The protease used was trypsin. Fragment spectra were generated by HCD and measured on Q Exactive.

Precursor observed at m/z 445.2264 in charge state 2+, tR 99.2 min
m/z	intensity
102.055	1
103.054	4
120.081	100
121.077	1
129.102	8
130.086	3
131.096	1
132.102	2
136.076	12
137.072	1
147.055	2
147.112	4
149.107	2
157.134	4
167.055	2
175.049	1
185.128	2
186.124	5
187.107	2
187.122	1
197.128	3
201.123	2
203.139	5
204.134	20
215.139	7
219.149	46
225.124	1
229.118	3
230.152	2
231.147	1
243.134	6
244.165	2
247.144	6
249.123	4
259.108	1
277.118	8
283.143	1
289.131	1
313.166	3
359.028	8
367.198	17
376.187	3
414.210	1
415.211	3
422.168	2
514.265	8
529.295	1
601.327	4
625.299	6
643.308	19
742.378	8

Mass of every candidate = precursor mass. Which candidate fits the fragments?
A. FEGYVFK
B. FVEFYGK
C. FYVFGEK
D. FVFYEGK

B (FVEFYGK).

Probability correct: 99%
Ion assignments: imm(E) = 102.055, imm(F) = 120.081, y1-H2O = 129.102, y1-NH3 = 130.086, imm(Y) = 136.076, y1 = 147.112, y2-H2O = 186.124, y2-NH3 = 187.107, int(VE-CO) = 201.123, y2 = 204.134, a2 = 219.149, int(VE) = 229.118, b2 = 247.144, y4-NH3²⁺ = 249.123, int(EF-H2O) = 259.108, int(EF) = 277.118, y3 = 367.198, b3 = 376.187, y4 = 514.265, y5-H2O = 625.299, y5 = 643.308, y6 = 742.378